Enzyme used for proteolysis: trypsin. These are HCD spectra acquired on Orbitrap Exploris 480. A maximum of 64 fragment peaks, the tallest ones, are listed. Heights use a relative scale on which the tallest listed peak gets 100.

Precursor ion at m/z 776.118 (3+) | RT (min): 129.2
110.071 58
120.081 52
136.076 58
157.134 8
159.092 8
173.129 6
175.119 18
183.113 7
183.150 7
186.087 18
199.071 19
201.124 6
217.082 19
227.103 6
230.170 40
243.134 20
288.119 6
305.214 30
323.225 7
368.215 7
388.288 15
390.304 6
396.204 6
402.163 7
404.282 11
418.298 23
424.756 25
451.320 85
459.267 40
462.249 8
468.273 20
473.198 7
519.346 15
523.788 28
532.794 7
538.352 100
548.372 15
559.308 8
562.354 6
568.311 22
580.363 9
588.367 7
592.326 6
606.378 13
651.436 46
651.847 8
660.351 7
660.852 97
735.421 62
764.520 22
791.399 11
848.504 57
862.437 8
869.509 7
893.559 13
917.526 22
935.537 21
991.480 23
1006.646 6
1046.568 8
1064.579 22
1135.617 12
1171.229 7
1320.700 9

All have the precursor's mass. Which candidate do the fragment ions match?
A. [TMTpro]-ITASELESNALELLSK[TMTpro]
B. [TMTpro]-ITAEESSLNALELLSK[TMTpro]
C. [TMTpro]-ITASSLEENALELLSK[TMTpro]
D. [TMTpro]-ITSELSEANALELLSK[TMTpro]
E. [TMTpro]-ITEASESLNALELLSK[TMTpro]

The answer is D. How many b and y ions does each candidate match? 10 for A, 10 for B, 10 for C, 15 for D and 10 for E.

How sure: 99%
Fragment ions: y1 +K[TMTpro] = 451.32 | y2 +S = 538.35 | y3 +L = 651.44 | y4 +L = 764.52 | y5 +E = 893.56 | y6 +L = 1006.65 | b1 +[TMTpro]-I = 418.30 | b2 +T = 519.35 | b3 +S = 606.38 | b4 +E = 735.42 | b5 +L = 848.50 | b6 +S = 935.54 | b7 +E = 1064.58 | b8 +A = 1135.62 | b10 +NA = 1320.70 | b3-H2O = 588.37 | b6-H2O = 917.53 | b7-H2O = 1046.57 | a1 = 390.30 | int LS-CO = 173.13 | int LS-H2O = 183.11 | int AN = 186.09 | int SE-H2O = 199.07 | int LS = 201.12 | int SE = 217.08 | int EL = 243.13 | int SEA = 288.12 | int SEAN = 402.16 | intact tag = 305.21